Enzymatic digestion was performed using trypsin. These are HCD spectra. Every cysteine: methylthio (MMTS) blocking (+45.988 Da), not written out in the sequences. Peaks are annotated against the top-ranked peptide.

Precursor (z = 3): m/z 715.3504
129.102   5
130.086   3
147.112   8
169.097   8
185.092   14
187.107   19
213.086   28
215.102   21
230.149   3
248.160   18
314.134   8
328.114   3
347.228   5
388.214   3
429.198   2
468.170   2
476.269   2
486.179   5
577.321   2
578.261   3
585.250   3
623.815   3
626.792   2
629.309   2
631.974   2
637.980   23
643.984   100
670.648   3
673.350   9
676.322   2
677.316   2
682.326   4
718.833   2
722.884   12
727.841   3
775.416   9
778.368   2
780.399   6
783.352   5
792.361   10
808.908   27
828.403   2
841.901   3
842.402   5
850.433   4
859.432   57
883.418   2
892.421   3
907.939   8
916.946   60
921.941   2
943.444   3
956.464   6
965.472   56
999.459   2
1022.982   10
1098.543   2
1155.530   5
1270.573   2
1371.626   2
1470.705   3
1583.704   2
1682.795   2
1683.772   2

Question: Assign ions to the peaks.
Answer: y1-H2O = 129.10, y1-NH3 = 130.09, y1 = 147.11, internal DP-CO = 185.09, a2 = 187.11, internal DP = 213.09, b2 = 215.10, y2-H2O = 230.15, y2 = 248.16, internal PDT = 314.13, internal DPD = 328.11, y3 = 347.23, y7++ = 388.21, internal EPTT = 429.20, y4 = 476.27, internal PDTGD = 486.18, y5 = 577.32, b6 = 585.25, y11++ = 623.82, internal PTTEVT = 629.31, y18+++ = 643.98, y12++ = 673.35, y19+++ = 682.33, y13++ = 722.88, y7 = 775.42, y14++ = 780.40, y15++ = 808.91, y16-H2O++ = 850.43, y16++ = 859.43, y17-H2O++ = 907.94, y17++ = 916.95, y18-H2O++ = 956.46, y18++ = 965.47, b19++ = 999.46, y19++ = 1022.98

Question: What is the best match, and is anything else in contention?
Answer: VDPDTGDVVERGEPTTEVTK
P(correct): 0.99